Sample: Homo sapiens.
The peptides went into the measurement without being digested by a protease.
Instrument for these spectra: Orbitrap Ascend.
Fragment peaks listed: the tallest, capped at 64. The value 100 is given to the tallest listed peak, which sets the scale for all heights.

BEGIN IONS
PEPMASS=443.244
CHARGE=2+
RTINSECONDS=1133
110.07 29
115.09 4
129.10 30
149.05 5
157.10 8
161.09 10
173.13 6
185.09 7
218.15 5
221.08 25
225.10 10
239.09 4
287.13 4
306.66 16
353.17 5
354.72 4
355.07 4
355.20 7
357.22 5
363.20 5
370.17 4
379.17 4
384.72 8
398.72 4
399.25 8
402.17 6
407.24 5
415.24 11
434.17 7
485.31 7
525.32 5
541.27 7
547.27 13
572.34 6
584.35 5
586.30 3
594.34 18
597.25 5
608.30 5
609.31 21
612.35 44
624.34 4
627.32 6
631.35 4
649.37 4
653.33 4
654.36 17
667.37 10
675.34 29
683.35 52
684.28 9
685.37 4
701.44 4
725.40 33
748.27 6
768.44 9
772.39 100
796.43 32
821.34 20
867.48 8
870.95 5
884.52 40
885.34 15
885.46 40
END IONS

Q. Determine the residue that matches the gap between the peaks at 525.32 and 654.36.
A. The gap equals 129.04 and corresponds to glutamate (E), which has a residue mass of 129.04.

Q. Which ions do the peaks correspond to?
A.
- y8, 772.39
- b7, 725.40
- b8, 796.43
- y7, 675.34
- b6, 654.36
- y2, 161.09
- a8, 768.44
- int PARSE, 541.27
- b7++, 363.20
- b5, 525.32
- b8++, 398.72
- y6-H2O, 586.30

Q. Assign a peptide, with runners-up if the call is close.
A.
#1 LPARSEAAA (99%)

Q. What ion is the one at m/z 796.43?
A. m/z 796.43, ion b8, the first 8 residues (LPARSEAA), charge 1+.

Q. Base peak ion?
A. The ion observed at m/z 772.39 is y8. It represents the last 8 residues (PARSEAAA), charge 1+.

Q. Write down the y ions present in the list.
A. y2, y7 and y8.